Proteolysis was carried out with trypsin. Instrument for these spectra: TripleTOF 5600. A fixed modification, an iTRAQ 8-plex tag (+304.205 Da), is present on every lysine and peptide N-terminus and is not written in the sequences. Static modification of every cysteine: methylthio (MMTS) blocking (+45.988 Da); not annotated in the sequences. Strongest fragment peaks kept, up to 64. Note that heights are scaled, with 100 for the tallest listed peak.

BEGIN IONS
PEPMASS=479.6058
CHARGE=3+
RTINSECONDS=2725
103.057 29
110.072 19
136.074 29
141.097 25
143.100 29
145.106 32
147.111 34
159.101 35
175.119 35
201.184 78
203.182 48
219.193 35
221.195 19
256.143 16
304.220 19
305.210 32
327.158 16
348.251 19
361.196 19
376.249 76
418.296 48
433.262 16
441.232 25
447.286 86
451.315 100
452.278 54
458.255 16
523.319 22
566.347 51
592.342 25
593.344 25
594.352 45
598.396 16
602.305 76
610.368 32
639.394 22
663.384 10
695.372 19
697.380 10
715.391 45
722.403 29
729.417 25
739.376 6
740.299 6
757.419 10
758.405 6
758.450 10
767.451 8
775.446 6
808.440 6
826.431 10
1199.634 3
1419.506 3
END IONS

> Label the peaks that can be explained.
ion	m/z
y1	175.119
cleaved tag	305.210
a1	348.251
y2	361.196
b1	376.249
y3-NH3	441.232
b2	447.286
y3	458.255
b3	594.352
y5	602.305
y6-H2O	697.380
y6	715.391
b4	722.403
y7-NH3	826.431

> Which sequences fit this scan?
AAFQLGSPWR (99%)

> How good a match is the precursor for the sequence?
Compared with the calculated m/z (479.6032), the error amounts to +5.3 ppm.

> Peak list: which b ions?
b1, b2, b3 and b4.